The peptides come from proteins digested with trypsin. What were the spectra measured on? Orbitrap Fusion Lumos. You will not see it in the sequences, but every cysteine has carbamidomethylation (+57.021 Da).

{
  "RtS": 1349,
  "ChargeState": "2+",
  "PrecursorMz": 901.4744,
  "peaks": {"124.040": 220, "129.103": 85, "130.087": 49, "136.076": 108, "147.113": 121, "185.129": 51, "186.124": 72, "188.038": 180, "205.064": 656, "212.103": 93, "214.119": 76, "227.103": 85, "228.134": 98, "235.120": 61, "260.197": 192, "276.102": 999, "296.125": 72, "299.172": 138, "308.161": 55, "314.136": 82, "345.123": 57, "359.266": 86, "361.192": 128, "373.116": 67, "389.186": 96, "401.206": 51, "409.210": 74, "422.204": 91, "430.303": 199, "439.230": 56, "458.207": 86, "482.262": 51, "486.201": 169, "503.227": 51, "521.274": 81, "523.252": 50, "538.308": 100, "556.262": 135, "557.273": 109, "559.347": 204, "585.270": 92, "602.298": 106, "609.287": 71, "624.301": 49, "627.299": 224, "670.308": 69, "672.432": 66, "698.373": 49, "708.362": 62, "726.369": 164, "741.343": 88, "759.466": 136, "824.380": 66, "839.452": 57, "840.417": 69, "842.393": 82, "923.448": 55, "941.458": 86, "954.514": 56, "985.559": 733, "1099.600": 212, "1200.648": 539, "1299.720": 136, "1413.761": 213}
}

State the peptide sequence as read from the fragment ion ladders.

The precursor m/z of 901.4744 at charge 2+ translates to a neutral mass of 1800.934 Da.

The y ions, taken from the C-terminus, build up from water plus a proton (19.018):
y1 147.113: +128.095 = K
y2 260.197: +113.084 = L/I
y3 359.266: +99.069 = V
y4 430.303: +71.037 = A
y5 559.347: +129.044 = E
y6 672.432: +113.085 = L/I
y7 759.466: +87.034 = S
y9 985.559: +226.093 = a gap (could be E + P, in either order)
y10 1099.600: +114.041 = N
y11 1200.648: +101.048 = T
y12 1299.720: +99.072 = V
y13 1413.761: +114.041 = N
Last y -> MH+ (whole peptide): 388.18 = a gap, not read here

b ladder, starting at 1.007 for a proton, read from the N-terminus:
b2 205.064: +204.057 = a gap (could be G + M(+15.99), in either order)
b3 276.102: +71.038 = A
b4 389.186: +113.084 = L/I
b5 503.227: +114.041 = N
b6 602.298: +99.071 = V

Sequence with mass gaps: <gap 204.057>ALNVTN<gap 226.093>SLEAVLK. Any L could be I.

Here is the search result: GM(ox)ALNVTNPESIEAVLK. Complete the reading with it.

204.057 = GM(ox) (calculated 204.057)
226.093 = PE (calculated 226.095)
The peptide's calculated mass is 1800.929 Da.

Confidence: very strong, 99%
Matched peaks: 129.103 is y1-H2O, 130.087 is y1-NH3, 147.113 is y1, 185.129 is internal AL, 186.124 is internal NV-CO, 205.064 is b2, 212.103 is b3-CH4SO, 214.119 is internal NV, 227.103 is internal PE, 228.134 is internal LN, 260.197 is y2, 276.102 is b3, 296.125 is internal PES-H2O, 299.172 is internal ALN, 314.136 is internal PES, 359.266 is y3, 361.192 is a4, 389.186 is b4, 401.206 is internal SIEA, 430.303 is y4, 439.230 is b5-CH4SO, 486.201 is b5-NH3, 503.227 is b5, 556.262 is internal PESIE, 559.347 is y5, 585.270 is b6-NH3, 602.298 is b6, 627.299 is internal PESIEA, 672.432 is y6, 698.373 is y13-H2O++, 759.466 is y7, 985.559 is y9, 1099.600 is y10, 1200.648 is y11, 1299.720 is y12, 1413.761 is y13